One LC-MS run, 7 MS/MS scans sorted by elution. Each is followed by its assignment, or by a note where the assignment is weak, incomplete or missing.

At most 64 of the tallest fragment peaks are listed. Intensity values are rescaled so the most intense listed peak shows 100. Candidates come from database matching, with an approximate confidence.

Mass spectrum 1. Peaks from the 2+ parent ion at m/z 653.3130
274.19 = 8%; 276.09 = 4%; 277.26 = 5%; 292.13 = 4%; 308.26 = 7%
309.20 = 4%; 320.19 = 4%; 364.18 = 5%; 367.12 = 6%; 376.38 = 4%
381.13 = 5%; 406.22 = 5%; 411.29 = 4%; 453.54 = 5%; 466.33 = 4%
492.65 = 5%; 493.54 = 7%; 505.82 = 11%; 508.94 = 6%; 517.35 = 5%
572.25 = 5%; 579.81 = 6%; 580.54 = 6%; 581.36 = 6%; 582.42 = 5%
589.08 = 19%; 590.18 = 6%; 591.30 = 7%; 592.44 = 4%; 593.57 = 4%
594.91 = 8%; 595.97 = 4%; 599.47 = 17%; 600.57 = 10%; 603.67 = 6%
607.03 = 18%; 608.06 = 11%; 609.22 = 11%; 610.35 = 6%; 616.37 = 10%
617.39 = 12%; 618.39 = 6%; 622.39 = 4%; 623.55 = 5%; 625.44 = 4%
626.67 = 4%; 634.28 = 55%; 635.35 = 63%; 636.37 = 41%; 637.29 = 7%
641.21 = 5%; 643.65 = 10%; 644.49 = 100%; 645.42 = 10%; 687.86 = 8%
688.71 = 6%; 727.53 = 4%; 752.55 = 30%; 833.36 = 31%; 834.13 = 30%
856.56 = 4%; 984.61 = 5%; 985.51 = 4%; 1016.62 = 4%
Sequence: EC(+57.02)C(+57.02)EKPLLEK
Posterior probability: 85%
Calculated monoisotopic mass: 1304.6105 Da | Share of listed intensity explained: 21% | Observed mass: 1304.611 Da | Order taken from the database: P6-L8, E9-K10
Peak annotations:
| m/z | ion |
|---|---|
| 276.09 | y2 |
| 589.08 | y9(2+) |
| 599.47 | y5 |
| 644.49 | prec-H2O(2+) |
| 727.53 | y6 |
| 856.56 | y7 |
| 1016.62 | y8 |

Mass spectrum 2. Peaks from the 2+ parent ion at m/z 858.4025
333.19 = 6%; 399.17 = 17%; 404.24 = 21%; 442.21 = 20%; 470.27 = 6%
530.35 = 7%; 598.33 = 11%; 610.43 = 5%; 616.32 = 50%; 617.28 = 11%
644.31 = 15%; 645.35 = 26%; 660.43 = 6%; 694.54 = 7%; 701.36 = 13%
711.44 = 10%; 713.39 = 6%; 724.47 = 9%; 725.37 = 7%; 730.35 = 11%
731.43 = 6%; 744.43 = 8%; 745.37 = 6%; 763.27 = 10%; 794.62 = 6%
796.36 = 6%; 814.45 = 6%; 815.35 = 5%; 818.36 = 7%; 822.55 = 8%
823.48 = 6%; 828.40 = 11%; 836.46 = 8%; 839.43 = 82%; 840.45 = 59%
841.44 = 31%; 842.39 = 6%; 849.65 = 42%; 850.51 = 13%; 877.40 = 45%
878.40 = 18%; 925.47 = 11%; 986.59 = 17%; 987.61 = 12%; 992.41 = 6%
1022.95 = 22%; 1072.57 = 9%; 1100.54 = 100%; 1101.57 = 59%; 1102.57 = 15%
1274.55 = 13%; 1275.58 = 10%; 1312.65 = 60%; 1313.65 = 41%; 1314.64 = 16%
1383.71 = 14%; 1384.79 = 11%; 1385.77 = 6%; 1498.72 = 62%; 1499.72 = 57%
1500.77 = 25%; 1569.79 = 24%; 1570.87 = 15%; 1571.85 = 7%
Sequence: (+27.99)-GTVRPANDFNPDADAK
Posterior probability: 65%
Other candidates: GT(+27.99)VRPANDFNPDADAK, probability 10%
Same sequence; the site is what is uncertain.
Observed mass: 1714.790 Da
Peak annotations (first sequence):
| m/z | ion |
|---|---|
| 333.19 | y3 |
| 404.24 | y4 |
| 442.21 | b4 |
| 598.33 | y6-H2O |
| 610.43 | b6 |
| 616.32 | y6 |
| 617.28 | y6+i |
| 713.39 | y7-NH3 |
| 724.47 | b7 |
| 730.35 | y7 |
| 731.43 | y7+i |
| 822.55 | b8-NH3 |
| 839.43 | b8 |
| 849.65 | prec-H2O(2+) |
| 877.40 | y8 |
| 878.40 | y8+i |
| 986.59 | b9 |
| 987.61 | b9+i |
| 992.41 | y9 |
| 1072.57 | a10 |
| 1100.54 | b10 |
| 1101.57 | b10+i |
| 1274.55 | y12 |
| 1275.58 | y12+i |
| 1312.65 | b12 |
| 1313.65 | b12+i |
| 1383.71 | b13 |
| 1384.79 | b13+i |
| 1498.72 | b14 |
| 1499.72 | b14+i |
| 1569.79 | b15 |
| 1570.87 | b15+i |

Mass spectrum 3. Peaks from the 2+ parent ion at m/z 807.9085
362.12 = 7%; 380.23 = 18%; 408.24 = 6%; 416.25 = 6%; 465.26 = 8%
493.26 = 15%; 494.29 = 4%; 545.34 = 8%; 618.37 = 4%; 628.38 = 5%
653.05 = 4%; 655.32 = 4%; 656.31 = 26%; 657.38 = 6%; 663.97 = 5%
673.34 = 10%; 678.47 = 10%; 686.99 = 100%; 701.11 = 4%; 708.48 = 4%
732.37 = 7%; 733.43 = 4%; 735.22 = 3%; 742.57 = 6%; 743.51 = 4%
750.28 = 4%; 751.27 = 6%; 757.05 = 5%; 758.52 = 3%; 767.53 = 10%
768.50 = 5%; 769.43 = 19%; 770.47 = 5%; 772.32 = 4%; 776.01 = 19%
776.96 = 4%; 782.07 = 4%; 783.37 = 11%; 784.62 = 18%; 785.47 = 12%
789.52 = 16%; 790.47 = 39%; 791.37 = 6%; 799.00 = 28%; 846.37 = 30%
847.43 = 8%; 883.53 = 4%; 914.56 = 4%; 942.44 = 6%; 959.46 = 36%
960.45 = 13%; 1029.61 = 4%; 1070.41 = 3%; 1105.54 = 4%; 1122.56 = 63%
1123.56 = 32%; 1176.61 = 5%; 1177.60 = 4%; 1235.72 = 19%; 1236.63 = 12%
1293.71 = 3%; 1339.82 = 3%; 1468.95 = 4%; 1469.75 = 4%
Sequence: LEHLYLNNNS(+27.99)IEK
Posterior probability: 85%
Calculated monoisotopic mass: 1613.8049 Da | Share of listed intensity explained: 63% | Observed mass: 1613.802 Da | Order taken from the database: L1-E2, N8-K13
Peak annotations:
| m/z | ion |
|---|---|
| 362.12 | b3-H2O |
| 380.23 | b3 |
| 465.26 | a4 |
| 493.26 | b4 |
| 494.29 | b4+i |
| 628.38 | a5 |
| 656.31 | b5 |
| 657.38 | b5+i |
| 686.99 | y11(2+) |
| 732.37 | y6 |
| 733.43 | y6+i |
| 769.43 | b6 |
| 770.47 | b6+i |
| 799.00 | prec-H2O(2+) |
| 846.37 | y7 |
| 847.43 | y7+i |
| 883.53 | b7 |
| 942.44 | y8-NH3 |
| 959.46 | y8 |
| 960.45 | y8+i |
| 1105.54 | y9-NH3 |
| 1122.56 | y9 |
| 1123.56 | y9+i |
| 1235.72 | y10 |
| 1236.63 | y10+i |

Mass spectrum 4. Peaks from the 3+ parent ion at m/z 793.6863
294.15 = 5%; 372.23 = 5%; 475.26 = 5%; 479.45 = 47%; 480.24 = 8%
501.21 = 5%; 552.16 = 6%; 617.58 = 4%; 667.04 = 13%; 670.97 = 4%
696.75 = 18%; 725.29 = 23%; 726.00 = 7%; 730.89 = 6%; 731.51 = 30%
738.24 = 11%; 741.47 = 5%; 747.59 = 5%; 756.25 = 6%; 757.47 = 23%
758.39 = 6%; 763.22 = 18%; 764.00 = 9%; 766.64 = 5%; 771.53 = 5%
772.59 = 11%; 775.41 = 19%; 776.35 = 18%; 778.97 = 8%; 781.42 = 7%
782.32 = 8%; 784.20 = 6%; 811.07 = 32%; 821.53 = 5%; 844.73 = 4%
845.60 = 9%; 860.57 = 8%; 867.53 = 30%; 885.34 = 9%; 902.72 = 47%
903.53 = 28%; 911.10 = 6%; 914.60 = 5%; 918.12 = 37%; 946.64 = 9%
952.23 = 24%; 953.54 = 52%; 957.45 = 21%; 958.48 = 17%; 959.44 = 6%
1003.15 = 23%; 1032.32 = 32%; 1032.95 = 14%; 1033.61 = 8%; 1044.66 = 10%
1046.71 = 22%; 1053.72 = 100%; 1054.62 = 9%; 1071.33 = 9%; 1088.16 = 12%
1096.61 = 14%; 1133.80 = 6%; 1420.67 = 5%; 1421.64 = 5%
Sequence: LC(+57.02)TVATLRETYGEM(+15.99)ADC(+71.04)C(+57.02)AK
Posterior probability: 75%
Observed mass: 2378.037 Da
Peak annotations:
| m/z | ion |
|---|---|
| 552.16 | y4 |
| 667.04 | y5 |
| 731.51 | a7 |
| 738.24 | y6 |
| 741.47 | b7-H2O |
| 756.25 | y19(3+) |
| 811.07 | y13(2+) |
| 821.53 | b14(2+) |
| 867.53 | y14(2+) |
| 885.34 | y7 |
| 914.60 | b16(2+) |
| 918.12 | y15(2+) |
| 953.54 | y16(2+) |
| 1003.15 | y17(2+) |
| 1044.66 | b9 or y18-H2O(2+) |
| 1053.72 | y18(2+) |
| 1071.33 | y9 |
| 1133.80 | y19(2+) |

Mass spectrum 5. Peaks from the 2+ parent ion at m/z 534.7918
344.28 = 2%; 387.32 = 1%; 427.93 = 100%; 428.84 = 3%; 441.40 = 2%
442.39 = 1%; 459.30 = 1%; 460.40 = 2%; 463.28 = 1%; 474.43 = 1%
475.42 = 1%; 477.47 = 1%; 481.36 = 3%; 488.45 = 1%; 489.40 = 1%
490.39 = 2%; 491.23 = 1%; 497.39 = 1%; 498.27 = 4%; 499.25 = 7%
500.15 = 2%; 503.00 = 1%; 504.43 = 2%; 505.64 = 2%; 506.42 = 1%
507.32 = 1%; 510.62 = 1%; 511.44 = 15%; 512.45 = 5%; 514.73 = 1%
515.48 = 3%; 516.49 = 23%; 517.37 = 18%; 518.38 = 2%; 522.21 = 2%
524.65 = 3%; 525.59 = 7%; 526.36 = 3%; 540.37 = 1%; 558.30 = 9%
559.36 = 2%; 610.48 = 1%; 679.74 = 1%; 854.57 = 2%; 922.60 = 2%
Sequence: (+27.99)-SVPM(+15.99)VPPGIK
Posterior probability: 75%
Other candidates: S(+27.99)VPM(+15.99)VPPGIK, probability 10%
Same sequence; the site is what is uncertain.
Observed mass: 1067.569 Da
Peak annotations (first sequence):
| m/z | ion |
|---|---|
| 427.93 | y8(2+) |
| 511.44 | y5 |
| 512.45 | y5+i |
| 558.30 | b5 |
| 559.36 | b5+i |
| 854.57 | y8 |

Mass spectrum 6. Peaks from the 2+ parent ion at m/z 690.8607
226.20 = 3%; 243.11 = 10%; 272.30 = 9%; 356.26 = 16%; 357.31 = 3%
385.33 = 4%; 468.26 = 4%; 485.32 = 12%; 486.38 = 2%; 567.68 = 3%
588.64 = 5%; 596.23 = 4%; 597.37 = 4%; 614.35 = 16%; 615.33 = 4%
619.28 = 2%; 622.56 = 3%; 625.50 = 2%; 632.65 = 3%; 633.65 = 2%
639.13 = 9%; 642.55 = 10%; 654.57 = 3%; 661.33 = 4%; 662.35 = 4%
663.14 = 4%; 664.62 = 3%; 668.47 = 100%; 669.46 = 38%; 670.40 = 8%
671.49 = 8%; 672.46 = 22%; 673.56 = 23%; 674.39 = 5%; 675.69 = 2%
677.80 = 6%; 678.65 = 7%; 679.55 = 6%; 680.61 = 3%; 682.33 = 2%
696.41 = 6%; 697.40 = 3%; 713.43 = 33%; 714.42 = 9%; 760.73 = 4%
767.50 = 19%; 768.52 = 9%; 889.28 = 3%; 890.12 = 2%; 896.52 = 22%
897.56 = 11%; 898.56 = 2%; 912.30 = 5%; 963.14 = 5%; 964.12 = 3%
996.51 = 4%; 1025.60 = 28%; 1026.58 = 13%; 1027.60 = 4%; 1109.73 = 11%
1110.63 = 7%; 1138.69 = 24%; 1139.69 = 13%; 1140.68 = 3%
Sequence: NQLEEVPS(+27.99)ALPR
Posterior probability: 85%
Calculated monoisotopic mass: 1379.7045 Da | Share of listed intensity explained: 70% | Observed mass: 1379.707 Da | Order taken from the database: N1-Q2, P7-A9, P11-R12
Peak annotations:
| m/z | ion |
|---|---|
| 226.20 | b2-NH3 |
| 243.11 | b2 |
| 272.30 | y2 |
| 356.26 | b3 |
| 357.31 | b3+i |
| 385.33 | y3 |
| 468.26 | b4-NH3 |
| 485.32 | b4 |
| 486.38 | b4+i |
| 597.37 | b5-NH3 |
| 614.35 | b5 |
| 615.33 | b5+i |
| 668.47 | y6 |
| 669.46 | y6+i |
| 696.41 | b6-NH3 |
| 713.43 | b6 |
| 714.42 | b6+i |
| 767.50 | y7 |
| 768.52 | y7+i |
| 896.52 | y8 |
| 897.56 | y8+i |
| 996.51 | b9 |
| 1025.60 | y9 |
| 1026.58 | y9+i |
| 1109.73 | b10 |
| 1110.63 | b10+i |
| 1138.69 | y10 |
| 1139.69 | y10+i |

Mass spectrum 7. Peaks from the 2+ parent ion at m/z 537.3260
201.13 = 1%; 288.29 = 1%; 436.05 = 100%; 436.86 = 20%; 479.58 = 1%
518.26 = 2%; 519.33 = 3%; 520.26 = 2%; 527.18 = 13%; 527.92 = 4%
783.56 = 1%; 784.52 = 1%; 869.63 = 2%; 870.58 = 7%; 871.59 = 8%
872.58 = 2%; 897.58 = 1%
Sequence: NSSLRALRR with an M+1 precursor
Posterior probability: 45%
Observed mass: 1072.637 Da (M+1 peak)
Peak annotations:
| m/z | ion |
|---|---|
| 436.05 | y7(2+) |
| 527.92 | prec-H2O(2+) |
| 870.58 | a8 |
| 871.59 | y7 |
| 872.58 | y7+i |

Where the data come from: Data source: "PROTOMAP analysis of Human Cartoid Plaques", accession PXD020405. The sample analysed here came from Homo sapiens. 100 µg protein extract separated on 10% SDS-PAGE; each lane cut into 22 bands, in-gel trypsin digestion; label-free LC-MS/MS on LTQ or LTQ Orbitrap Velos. Experimental condition: material: carotid atherosclerotic plaque tissue; clinical group: carotid atherosclerosis; method: SDS-PAGE in-gel tryptic digest, label-free LC-MS/MS; fraction: gel band 8. Digestion was done with trypsin. MS2 fragmentation method: CID. MS2 resolution: low (0.5 m/z tolerance).